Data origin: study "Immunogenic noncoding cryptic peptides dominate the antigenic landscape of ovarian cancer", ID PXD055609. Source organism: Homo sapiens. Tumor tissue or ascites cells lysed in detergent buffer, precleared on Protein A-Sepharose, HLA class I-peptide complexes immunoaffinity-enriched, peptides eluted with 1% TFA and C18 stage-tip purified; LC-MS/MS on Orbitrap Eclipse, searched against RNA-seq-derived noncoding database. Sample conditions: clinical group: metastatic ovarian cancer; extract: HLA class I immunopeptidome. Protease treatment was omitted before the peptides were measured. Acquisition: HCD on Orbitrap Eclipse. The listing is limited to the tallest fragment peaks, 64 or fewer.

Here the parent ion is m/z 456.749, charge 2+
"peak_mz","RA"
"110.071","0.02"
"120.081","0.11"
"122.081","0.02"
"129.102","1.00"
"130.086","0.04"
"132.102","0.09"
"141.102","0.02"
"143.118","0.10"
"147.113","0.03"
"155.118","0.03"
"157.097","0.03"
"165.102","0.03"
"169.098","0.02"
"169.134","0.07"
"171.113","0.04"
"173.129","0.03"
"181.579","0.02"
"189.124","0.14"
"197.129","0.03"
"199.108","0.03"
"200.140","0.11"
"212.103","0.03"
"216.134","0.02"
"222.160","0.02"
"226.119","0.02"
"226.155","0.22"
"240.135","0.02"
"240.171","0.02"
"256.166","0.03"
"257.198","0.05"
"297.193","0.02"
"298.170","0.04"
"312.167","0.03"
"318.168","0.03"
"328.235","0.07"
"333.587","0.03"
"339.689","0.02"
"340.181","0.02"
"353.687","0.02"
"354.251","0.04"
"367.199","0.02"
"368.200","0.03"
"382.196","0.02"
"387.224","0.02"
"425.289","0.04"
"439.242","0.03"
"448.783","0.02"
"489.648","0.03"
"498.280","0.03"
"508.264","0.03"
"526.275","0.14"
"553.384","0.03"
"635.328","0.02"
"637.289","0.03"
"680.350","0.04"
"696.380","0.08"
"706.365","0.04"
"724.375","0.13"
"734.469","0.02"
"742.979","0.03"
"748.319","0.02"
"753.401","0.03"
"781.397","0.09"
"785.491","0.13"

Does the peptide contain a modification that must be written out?
No, none to report.

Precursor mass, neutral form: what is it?
A neutral mass of 911.483 Da follows from (m/z − 1.00728) × 2.

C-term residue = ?
The residue is leucine or isoleucine (L/I).

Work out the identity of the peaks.
132.102 -> y1 +L; 189.124 -> y2 +G; 387.224 -> y4 +PT; 169.098 -> b2 +AP; 439.242 -> b4 +RN; 526.275 -> b5 +S; 312.167 -> b6++ +P; 724.375 -> b7 +T; 781.397 -> b8 +G; 171.113 -> y2-H2O; 508.264 -> b5-H2O; 706.365 -> b7-H2O; 353.687 -> b7-H2O++; 382.196 -> b8-H2O++; 141.102 -> a2; 498.280 -> a5; 696.380 -> a7; 753.401 -> a8

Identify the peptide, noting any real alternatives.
{"APRNSPTGL": "99%"}

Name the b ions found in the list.
b2, b4, b5, b6, b7 and b8.